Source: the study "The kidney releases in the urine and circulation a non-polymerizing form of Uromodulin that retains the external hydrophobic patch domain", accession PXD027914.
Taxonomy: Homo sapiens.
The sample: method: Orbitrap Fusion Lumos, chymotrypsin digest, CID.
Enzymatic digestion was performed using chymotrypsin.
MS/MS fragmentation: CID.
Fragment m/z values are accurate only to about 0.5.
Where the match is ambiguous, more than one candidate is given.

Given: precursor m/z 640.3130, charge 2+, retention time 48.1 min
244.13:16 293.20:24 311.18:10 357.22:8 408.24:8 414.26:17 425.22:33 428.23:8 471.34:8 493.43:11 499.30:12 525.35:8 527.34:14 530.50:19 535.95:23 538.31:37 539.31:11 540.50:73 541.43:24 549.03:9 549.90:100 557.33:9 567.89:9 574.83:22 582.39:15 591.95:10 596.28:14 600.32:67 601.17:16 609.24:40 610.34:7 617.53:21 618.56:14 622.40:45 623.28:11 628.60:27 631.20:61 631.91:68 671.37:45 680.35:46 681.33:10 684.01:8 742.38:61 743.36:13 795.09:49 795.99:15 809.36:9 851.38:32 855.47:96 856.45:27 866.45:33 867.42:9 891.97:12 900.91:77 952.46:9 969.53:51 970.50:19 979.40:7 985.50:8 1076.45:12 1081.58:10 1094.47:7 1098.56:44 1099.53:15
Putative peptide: GKDLGEAALNEY
How sure: confident, 99%
Mods: none
Elemental formula: C55H86N14O21
Monoisotopic mass: 1278.6092 Da
Precursor error: +1.8 ppm
Intensity explained: 57%
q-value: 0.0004
Protein's organism: Homo sapiens
Observed mass: 1278.611 Da
Stretches of unproven order: G1-K2
Peak annotations: b11^2 = 549.90, b9 = 855.47, b6 = 600.32, b8 = 742.38, precursor-18^2 = 631.20, b10 = 969.53, y6 = 680.35, b7 = 671.37, b11 = 1098.56, y5 = 609.24, y4 = 538.31, y3 = 425.22, y8 = 866.45, b9 13C = 856.45, b10 13C = 970.50, b4 = 414.26, b6 13C = 601.17, b6-18 = 582.39, b11 13C = 1099.53, b8 13C = 743.36, y4 13C = 539.31, y2 = 311.18, y6 13C = 681.33, b11-17 = 1081.58, b10-17 = 952.46, y7 = 809.36, y8 13C = 867.42, b9^2 = 428.23, b5 = 471.34, y3-17 = 408.24, y10 = 1094.47, y9 = 979.40, y5 13C = 610.34